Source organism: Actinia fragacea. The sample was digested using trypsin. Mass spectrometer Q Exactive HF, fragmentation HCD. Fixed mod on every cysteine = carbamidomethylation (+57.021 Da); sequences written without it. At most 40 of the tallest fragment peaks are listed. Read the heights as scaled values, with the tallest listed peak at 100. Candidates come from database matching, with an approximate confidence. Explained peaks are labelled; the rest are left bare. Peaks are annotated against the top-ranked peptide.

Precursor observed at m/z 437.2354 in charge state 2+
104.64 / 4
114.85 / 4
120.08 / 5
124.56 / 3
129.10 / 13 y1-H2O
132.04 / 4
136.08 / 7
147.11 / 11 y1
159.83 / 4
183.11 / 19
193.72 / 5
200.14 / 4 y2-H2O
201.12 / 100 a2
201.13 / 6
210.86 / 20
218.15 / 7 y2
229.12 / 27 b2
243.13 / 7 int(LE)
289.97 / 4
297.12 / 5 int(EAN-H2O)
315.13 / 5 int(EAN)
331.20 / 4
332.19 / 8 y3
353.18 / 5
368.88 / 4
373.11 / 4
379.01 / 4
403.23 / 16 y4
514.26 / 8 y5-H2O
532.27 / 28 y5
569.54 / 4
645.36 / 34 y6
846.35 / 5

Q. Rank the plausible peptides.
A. DLLEANAK
Probability: 99%
Next best: none close

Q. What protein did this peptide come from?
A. Malate dehydrogenase (LOC116288374, A0A6P8HEL0, Actinia tenebrosa), residues 100 to 107.